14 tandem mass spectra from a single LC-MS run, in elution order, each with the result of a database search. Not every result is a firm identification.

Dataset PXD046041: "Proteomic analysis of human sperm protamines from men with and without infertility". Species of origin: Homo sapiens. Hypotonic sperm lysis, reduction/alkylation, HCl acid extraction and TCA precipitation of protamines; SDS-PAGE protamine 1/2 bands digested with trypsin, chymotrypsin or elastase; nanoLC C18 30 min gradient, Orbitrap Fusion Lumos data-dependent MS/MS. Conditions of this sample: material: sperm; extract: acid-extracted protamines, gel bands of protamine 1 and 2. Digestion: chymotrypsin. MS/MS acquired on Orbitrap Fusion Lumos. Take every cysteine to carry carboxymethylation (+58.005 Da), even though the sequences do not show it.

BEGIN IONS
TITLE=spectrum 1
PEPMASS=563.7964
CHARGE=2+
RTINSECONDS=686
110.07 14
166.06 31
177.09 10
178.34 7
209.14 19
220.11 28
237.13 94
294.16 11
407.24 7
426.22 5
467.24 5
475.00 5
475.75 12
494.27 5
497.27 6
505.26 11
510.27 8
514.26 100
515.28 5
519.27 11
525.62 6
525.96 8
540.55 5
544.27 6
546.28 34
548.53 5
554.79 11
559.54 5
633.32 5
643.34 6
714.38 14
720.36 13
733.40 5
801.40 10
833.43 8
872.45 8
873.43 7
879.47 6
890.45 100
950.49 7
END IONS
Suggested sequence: VHGLSKEQASA
How sure: secure, 99%
Observed mass: 1125.578 Da
Residues the ladder does not order: K6-Q8
Marked peaks:
- 110.07: immonium H
- 177.09: y2
- 209.14: a2
- 237.13: b2
- 294.16: b3
- 407.24: b4
- 467.24: b9-NH3^2
- 475.75: b9^2
- 494.27: b5
- 505.26: y10-H2O^2
- 510.27: b10-H2O^2
- 514.26: y10^2
- 519.27: b10^2
- 554.79: parent-H2O^2
- 633.32: y6
- 720.36: y7
- 733.40: b7-H2O
- 833.43: y8
- 872.45: y9-H2O
- 873.43: y9-NH3
- 879.47: b8
- 890.45: y9
- 950.49: b9

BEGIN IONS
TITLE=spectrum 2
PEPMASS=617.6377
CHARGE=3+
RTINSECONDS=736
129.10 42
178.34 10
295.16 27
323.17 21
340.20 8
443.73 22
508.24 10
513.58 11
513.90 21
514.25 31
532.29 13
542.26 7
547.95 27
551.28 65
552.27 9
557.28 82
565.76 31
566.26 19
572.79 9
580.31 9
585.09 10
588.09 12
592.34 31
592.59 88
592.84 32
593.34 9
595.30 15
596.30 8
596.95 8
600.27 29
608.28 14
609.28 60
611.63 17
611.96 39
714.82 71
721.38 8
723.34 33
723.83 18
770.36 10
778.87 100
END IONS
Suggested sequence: SRKRNEDEDSPNKLY
How sure: probable, 90%
Observed mass: 1849.891 Da
Residues the ladder does not order: S1-D7, E8-D9, P11-N12, L14-Y15
Marked peaks:
- 295.16: y2
- 340.20: internal PNK
- 443.73: b7^2
- 565.76: b9^2
- 600.27: b10-H2O^2
- 609.28: b10^2
- 611.63: parent-H2O^3
- 611.96: parent-NH3^3
- 714.82: b12^2
- 721.38: y6
- 770.36: b13-NH3^2
- 778.87: b13^2

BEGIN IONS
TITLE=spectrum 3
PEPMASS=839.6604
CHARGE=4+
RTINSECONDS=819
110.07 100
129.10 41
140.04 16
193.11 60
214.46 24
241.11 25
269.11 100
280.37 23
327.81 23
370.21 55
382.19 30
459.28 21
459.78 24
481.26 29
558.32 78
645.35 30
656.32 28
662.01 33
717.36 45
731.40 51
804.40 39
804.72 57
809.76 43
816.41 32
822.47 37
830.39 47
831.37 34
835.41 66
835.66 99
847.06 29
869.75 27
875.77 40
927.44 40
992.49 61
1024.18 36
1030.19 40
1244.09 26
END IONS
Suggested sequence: HMIVIHHKGGQAHHGTQNPSQDQGNSPSGKGL picked at isotope +1
How sure: favoured, 75%
Other contenders: HMIVIHHKGGQAHHGTQNPSQ[Deamidated]DQGNSPSGKGL, outside chance, 5%; HMIVIHHKGGQAHHGTQNPSQDQ[Deamidated]GNSPSGKGL, outside chance, 5%
Deamidation and a 13C precursor both add about 1 Da.
Observed mass: 3354.612 Da (M+1 peak)
Marked peaks for the leading candidate:
- 110.07: immonium H
- 241.11: a2
- 269.11: b2
- 370.21: internal PSGK
- 382.19: b3
- 481.26: b4
- 558.32: y6
- 645.35: y7
- 662.01: b18^3
- 731.40: b6
- 804.40: b22^3
- 816.41: y9
- 847.06: b23^3
- 927.44: y10-NH3
- 992.49: b18^2
- 1244.09: y25^2

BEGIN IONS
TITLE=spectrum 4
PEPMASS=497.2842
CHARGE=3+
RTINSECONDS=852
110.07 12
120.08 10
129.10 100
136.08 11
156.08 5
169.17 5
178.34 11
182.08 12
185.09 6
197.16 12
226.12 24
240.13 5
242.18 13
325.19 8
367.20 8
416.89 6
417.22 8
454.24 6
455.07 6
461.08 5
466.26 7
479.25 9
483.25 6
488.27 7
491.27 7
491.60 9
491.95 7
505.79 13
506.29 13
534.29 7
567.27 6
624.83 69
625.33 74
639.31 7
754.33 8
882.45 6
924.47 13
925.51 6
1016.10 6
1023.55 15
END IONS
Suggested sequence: KLPQVSAKAAEKGY
How sure: probable, 90%
Observed mass: 1488.831 Da
Residues the ladder does not order: K1-L2, P3-Q4, S6-A9, A10-E11, K12-G13
Marked peaks:
- 136.08: immonium Y
- 182.08: y1
- 242.18: b2
- 325.19: internal PQV
- 367.20: y3
- 416.89: y12^3
- 417.22: y12^3 M+1
- 483.25: internal PQVSA
- 491.27: parent-H2O^3
- 491.60: parent-NH3^3
- 567.27: y5
- 624.83: y12^2
- 625.33: y12^2 M+1
- 924.47: y9
- 1023.55: y10

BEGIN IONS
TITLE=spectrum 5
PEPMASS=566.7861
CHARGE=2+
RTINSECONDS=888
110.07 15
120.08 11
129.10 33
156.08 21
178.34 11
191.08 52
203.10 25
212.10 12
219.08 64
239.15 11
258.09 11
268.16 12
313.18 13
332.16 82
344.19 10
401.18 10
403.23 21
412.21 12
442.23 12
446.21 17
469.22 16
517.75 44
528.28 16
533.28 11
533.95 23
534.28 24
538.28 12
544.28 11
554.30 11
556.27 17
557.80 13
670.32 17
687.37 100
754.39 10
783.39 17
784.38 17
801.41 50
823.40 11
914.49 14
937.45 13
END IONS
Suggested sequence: M[Oxidation]AINPSKENL
How sure: favoured, 80%
Observed mass: 1131.558 Da
Marked peaks:
- 191.08: a2
- 212.10: internal NP
- 219.08: b2
- 268.16: b3-CH4SO
- 313.18: internal PSK
- 332.16: b3
- 344.19: y6^2
- 442.23: internal PSKE
- 446.21: b4
- 687.37: y6
- 783.39: y7-H2O
- 784.38: y7-NH3
- 801.41: y7
- 914.49: y8

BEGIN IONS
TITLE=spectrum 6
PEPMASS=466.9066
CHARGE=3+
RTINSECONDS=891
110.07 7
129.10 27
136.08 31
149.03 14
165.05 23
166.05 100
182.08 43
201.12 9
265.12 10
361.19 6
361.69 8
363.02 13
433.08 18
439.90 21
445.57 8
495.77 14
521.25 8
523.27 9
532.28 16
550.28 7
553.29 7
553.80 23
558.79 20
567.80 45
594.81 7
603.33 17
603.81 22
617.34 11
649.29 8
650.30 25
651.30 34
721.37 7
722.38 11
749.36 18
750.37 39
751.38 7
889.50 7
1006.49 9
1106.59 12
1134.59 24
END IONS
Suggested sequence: KTDLRFQSSAVM[Oxidation]
How sure: probable, 90%
Observed mass: 1397.698 Da
Residues the ladder does not order: K1-S9
Marked peaks:
- 166.05: y1
- 201.12: y2-CH4SO
- 265.12: y2
- 523.27: b9-H2O^2
- 532.28: b9^2
- 558.79: b10-H2O^2
- 567.80: b10^2
- 617.34: b11^2
- 1106.59: a10
- 1134.59: b10

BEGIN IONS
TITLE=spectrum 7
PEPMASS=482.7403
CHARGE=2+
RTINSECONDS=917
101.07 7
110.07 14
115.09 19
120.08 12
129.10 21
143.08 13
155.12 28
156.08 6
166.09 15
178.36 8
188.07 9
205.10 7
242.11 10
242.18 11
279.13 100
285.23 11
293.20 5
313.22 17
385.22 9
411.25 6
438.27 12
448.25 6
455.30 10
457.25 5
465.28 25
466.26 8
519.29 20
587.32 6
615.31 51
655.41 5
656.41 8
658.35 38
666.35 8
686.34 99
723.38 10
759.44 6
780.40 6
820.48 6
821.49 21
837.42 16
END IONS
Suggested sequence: RLDTEAPY
How sure: uncertain, 45%
Observed mass: 963.466 Da
Marked peaks:
- 279.13: y2
- 385.22: b3
- 587.32: a5
- 615.31: b5
- 658.35: a6
- 686.34: b6

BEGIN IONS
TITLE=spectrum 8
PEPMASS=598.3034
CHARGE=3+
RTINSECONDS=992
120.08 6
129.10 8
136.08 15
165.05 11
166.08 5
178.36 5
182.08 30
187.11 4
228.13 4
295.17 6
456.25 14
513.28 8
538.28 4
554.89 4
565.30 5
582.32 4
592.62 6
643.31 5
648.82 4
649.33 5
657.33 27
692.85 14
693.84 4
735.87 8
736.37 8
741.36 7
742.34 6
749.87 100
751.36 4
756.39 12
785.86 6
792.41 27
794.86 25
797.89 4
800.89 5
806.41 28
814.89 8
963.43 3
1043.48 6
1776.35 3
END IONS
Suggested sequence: RAIDGINQRSSDANLY
How sure: probable, 90%
Observed mass: 1791.888 Da
Residues the ladder does not order: R1-D4, I6-D12
Marked peaks:
- 136.08: immonium Y
- 182.08: y1
- 228.13: internal IN
- 295.17: y2
- 456.25: b4
- 513.28: b5
- 592.62: parent-NH3^3
- 657.33: b12^2
- 692.85: b13^2
- 741.36: b14-NH3^2
- 749.87: b14^2
- 797.89: b15-NH3^2
- 806.41: b15^2

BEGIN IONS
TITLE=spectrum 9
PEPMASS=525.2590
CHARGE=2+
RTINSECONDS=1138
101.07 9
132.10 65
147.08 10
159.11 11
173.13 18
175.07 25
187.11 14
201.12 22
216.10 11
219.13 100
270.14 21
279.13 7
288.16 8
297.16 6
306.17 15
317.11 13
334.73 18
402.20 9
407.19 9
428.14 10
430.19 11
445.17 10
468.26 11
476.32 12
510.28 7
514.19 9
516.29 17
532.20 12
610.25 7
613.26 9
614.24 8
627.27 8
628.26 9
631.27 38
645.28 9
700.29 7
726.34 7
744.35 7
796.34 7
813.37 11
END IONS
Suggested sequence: VSQSNDLSSL
How sure: secure, 99%
Observed mass: 1048.503 Da
Residues the ladder does not order: V1-S2, Q3-S4, N5-D6
Marked peaks:
- 101.07: immonium Q
- 132.10: y1
- 147.08: internal SS-CO
- 159.11: a2
- 175.07: internal SS
- 187.11: b2
- 201.12: y2-H2O
- 216.10: internal SQ
- 219.13: y2
- 288.16: y3-H2O
- 297.16: b3-H2O
- 306.17: y3
- 317.11: internal SND
- 402.20: b4
- 430.19: internal SNDL
- 445.17: internal QSND
- 613.26: b6-H2O
- 614.24: b6-NH3
- 631.27: b6
- 726.34: b7-H2O
- 744.35: b7
- 813.37: b8-H2O

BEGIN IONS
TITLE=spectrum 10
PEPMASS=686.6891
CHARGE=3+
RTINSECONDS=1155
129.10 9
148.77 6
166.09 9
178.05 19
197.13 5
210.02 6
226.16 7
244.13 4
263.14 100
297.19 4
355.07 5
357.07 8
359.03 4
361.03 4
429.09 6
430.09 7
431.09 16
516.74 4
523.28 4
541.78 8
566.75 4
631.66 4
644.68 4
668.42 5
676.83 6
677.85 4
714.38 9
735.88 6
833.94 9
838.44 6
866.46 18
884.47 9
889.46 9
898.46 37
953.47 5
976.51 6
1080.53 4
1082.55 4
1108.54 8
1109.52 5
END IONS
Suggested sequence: APKHKEM[Oxidation]PFPKYPVEPF
How sure: favoured, 75%
Other contenders: APKH[Oxidation]KEMPFPKYPVEPF, outside chance, 10%
Localization is not certain.
Observed mass: 2057.045 Da
Marked peaks for the leading candidate:
- 166.09: y1
- 197.13: internal PV
- 226.16: internal PK
- 263.14: y2
- 297.19: b3
- 541.78: b9^2
- 714.38: internal PKYPVE
- 735.88: b12^2
- 833.94: b14^2
- 838.44: b7
- 889.46: b15-H2O^2
- 898.46: b15^2
- 976.51: y8
- 1082.55: b9

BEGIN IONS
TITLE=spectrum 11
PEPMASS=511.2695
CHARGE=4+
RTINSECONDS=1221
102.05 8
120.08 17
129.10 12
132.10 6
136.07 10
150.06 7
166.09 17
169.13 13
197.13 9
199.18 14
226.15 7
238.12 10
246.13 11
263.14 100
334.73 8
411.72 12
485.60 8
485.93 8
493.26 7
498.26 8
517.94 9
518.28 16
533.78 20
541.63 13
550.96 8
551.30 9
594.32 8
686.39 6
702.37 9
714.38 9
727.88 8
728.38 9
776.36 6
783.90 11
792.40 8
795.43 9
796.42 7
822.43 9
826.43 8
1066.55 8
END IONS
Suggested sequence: APKHKEMPFPKYPVEPF
How sure: probable, 90%
Observed mass: 2041.049 Da
Residues the ladder does not order: A1-M7, P8-F9, P10-Y12
Marked peaks:
- 102.05: immonium E
- 120.08: immonium F
- 136.07: immonium Y
- 166.09: y1
- 169.13: internal PV-CO
- 197.13: internal PV
- 226.15: internal PK
- 263.14: y2
- 411.72: b7^2
- 485.60: b12^3
- 485.93: b12^3 M+1
- 517.94: b13^3
- 518.28: b13^3 M+1
- 533.78: b9^2
- 550.96: b14^3
- 551.30: b14^3 M+1
- 714.38: internal PKYPVE
- 727.88: b12^2
- 728.38: b12^2 M+1
- 822.43: b7
- 1066.55: b9

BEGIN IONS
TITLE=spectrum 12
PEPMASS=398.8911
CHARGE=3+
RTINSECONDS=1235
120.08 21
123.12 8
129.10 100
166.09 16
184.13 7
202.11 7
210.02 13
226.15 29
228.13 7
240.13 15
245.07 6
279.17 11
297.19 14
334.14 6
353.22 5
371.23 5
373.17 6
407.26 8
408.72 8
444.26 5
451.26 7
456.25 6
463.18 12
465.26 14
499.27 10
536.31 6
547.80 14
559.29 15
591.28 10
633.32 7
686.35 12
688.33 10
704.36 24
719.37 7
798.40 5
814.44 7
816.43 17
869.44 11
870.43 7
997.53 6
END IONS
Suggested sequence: VPKAFDEKLF picked at isotope +1
How sure: secure, 99%
Observed mass: 1193.651 Da (M+1 peak)
Residues the ladder does not order: F5-D6
Marked peaks:
- 120.08: immonium F
- 166.09: y1
- 279.17: y2
- 297.19: internal PKA
- 334.14: internal AFD
- 353.22: internal EKL-H2O
- 371.23: internal EKL
- 373.17: internal DEK
- 407.26: y3
- 444.26: internal PKAF
- 463.18: internal AFDE
- 499.27: y8^2
- 536.31: y4
- 547.80: y9^2
- 559.29: internal PKAFD
- 633.32: y5-H2O
- 688.33: internal PKAFDE
- 798.40: y6
- 869.44: y7
- 997.53: y8

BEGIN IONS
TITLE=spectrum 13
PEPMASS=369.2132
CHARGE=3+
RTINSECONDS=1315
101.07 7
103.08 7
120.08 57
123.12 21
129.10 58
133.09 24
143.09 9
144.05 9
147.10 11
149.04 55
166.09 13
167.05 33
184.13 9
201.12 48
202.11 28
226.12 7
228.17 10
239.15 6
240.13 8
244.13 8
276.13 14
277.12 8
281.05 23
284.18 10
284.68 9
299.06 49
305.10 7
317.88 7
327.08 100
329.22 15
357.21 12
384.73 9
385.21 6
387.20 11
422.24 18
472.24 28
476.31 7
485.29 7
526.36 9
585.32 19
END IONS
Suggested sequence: DIKDLVKQF
How sure: secure, 99%
Observed mass: 1104.618 Da
Residues the ladder does not order: D1-K3, K7-Q8
Marked peaks:
- 101.07: immonium Q
- 120.08: immonium F
- 166.09: y1
- 201.12: a2
- 276.13: y2-H2O
- 277.12: y2-NH3
- 329.22: a3
- 357.21: b3
- 422.24: y3
- 472.24: b4
- 585.32: b5

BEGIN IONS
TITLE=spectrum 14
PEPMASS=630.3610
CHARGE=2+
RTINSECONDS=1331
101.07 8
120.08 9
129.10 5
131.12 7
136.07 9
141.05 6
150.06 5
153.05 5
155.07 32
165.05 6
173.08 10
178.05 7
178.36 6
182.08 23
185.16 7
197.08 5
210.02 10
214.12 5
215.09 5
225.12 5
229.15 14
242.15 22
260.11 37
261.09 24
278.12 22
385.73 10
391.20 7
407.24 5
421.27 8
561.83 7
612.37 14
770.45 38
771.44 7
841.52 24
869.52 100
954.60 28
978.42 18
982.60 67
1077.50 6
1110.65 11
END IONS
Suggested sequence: VNRLSSLVIQM
How sure: secure, 99%
Observed mass: 1258.707 Da
Residues the ladder does not order: V1-N2, R3-L7
Marked peaks:
- 101.07: immonium Q
- 150.06: y1
- 214.12: b2
- 242.15: internal IQ
- 260.11: y2-H2O
- 261.09: y2-NH3
- 278.12: y2
- 385.73: b7^2
- 391.20: y3
- 770.45: b7
- 841.52: a8
- 869.52: b8
- 954.60: a9
- 982.60: b9
- 1110.65: b10